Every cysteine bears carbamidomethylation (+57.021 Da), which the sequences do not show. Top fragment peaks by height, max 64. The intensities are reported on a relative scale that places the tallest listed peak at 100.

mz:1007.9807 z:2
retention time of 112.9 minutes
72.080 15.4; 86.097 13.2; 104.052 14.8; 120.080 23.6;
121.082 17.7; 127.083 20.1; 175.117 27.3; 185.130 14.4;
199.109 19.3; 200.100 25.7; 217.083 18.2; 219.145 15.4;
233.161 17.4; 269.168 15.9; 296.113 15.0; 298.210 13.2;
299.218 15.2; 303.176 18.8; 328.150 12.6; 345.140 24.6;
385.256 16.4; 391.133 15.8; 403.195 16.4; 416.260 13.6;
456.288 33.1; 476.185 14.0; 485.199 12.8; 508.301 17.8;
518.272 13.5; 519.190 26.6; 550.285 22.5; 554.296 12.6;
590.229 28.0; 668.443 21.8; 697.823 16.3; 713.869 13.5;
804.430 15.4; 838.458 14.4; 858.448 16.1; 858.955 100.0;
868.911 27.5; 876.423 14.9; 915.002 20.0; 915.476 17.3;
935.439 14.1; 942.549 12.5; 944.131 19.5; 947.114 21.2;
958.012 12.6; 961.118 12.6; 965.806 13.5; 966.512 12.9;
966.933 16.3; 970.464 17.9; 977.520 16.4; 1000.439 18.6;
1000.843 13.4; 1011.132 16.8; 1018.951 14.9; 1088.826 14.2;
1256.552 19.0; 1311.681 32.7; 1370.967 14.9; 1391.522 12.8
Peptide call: (+43.01)-MSEQANPFTQFFQLQR
Confidence in the match: fairly high
Next best: nothing close
Calculated monoisotopic mass: 2013.9367 Da
Matched intensity: 24%
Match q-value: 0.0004
Protein: PHA granule-associated protein PhaP (phaP, I3R9Z2)
Protein's organism: Haloferax mediterranei
Observed mass: 2013.947 Da
Stretches of unproven order: M1-E3, P7-T9, F11-Q13
Fragment annotation: [(86.097, "imm L/I"), (104.052, "imm M"), (120.080, "imm F"), (175.117, "y1"), (303.176, "y2"), (345.140, "int SEQ"), (391.133, "b3"), (416.260, "y3"), (519.190, "b4"), (590.229, "b5"), (838.458, "y6"), (868.911, "y14-NH3++"), (966.512, "y7"), (1311.681, "y10")]

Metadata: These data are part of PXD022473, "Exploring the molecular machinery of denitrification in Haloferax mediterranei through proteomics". Origin (species): Haloferax mediterranei ATCC 33500. Sample conditions: strain: R-4 (ATCC 33500); material: membrane fraction (detergent micelles); genotype: wild type; treatment: anaerobic with 50 mM nitrate (denitrifying); time: 6 days anaerobic incubation; medium: 20% salt water with 0.5% yeast extract; extract: Triton X-100 solubilised membrane proteins; method: reversed-phase peptide LC, positive ESI QTOF, Auto MS/MS. Protease used: trypsin. Precursor fragmentation: CID.